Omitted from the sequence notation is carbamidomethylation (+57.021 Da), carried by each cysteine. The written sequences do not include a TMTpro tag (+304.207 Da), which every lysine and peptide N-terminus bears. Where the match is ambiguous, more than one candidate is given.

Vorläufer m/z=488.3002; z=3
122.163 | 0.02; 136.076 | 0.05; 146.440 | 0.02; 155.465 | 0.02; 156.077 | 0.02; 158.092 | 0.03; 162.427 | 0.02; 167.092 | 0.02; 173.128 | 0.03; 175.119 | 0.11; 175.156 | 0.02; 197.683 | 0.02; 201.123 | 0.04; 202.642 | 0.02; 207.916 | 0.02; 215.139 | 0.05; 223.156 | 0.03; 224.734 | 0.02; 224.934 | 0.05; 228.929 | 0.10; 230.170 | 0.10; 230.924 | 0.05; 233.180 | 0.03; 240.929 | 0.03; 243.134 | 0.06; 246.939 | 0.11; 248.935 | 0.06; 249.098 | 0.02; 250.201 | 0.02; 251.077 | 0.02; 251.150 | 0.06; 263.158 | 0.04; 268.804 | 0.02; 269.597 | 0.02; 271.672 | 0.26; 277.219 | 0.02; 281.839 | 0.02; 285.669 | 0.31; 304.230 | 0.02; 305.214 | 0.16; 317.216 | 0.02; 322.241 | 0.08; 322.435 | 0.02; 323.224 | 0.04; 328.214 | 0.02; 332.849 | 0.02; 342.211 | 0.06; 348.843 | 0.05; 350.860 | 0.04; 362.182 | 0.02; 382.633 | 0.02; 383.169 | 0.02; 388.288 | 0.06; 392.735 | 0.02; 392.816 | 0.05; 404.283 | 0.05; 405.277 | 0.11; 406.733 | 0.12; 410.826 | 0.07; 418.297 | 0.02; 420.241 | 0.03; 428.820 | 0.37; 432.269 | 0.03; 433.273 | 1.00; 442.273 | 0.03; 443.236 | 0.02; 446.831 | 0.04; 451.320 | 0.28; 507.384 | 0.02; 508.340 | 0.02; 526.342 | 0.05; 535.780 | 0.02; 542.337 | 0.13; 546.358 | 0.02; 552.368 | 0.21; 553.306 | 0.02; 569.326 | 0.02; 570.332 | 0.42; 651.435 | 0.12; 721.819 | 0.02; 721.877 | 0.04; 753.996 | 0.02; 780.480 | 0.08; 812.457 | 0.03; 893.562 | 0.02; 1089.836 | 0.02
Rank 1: QHLEVTK
Probability correct: 0.98
Modifications: only the fixed ones; Elemental formula: C53[13C]14H113N13[15N]4O18; Theoretical neutral mass: 1461.8801 Da; Matched intensity: 55%; From protein: RUN and FYVE domain containing 2 (Rufy2, A0A0G2K4D6); Protein positions: 402-408; Taxon: Rattus norvegicus; Measured neutral mass: 1461.879 Da; Order not fixed by the main ion series: none
What each peak is:
433.27  b1
570.33  b2
285.67  b2 2+
451.32  y1
552.37  y2
305.21  cleaved tag
542.34  a2
651.44  y3
406.73  b4 2+
405.28  a1
780.48  y4
251.15  internal HL
243.13  internal LE
342.21  b3 2+
215.14  internal LE-CO
201.12  internal VT
812.46  b4
223.16  internal HL-CO
173.13  internal VT-CO
893.56  y5
317.22  y3-H2O 2+
553.31  b2-NH3

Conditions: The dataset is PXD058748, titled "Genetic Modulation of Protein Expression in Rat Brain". The material is from Rattus norvegicus. The sample: material: whole brain. For digestion, trypsin was used. Mass spectrometer: Orbitrap Fusion. Fragmentation method: HCD.